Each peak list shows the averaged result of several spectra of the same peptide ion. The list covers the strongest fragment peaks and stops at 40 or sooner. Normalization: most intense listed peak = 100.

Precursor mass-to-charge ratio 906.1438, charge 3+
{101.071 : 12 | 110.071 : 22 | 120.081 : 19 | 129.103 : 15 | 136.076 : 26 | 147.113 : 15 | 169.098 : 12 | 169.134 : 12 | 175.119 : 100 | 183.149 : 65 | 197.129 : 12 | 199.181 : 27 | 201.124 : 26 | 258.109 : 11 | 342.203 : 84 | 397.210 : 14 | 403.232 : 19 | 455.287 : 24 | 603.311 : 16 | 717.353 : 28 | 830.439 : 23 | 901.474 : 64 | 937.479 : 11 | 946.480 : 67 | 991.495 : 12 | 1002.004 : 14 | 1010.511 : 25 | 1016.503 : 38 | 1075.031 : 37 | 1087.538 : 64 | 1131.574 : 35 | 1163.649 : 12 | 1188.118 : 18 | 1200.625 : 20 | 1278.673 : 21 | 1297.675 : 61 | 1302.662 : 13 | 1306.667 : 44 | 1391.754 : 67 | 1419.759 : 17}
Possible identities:
1. IDILLEQPAYAGLPIADALNAELDR plus a sodium ion in place of a proton (+21.982 Da), site not determined (99%)
Source protein: Regulator of nucleoside diphosphate kinase (rnk, P0AFW4)
Protein positions: 16-40
Protein's organism: Escherichia coli
Fragment ions: 101.07: imm Q; 136.08: imm Y; 169.10: internal PA; 175.12: y1; 201.12: a2; 258.11: internal ADA; 342.20: b3; 397.21: internal PIAD; 403.23: y3; 455.29: b4; 603.31: y5; 717.35: y6; 830.44: y7; 901.47: y8; 1016.50: y9; 1075.03: y20++; 1087.54: y10; 1131.57: y21++; 1188.12: y22++; 1200.63: y11; 1278.67: a12; 1297.68: y12; 1306.67: b12; 1391.75: a13; 1419.76: b13

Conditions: Species of origin: Escherichia coli. Tandem mass spectra were obtained by HCD.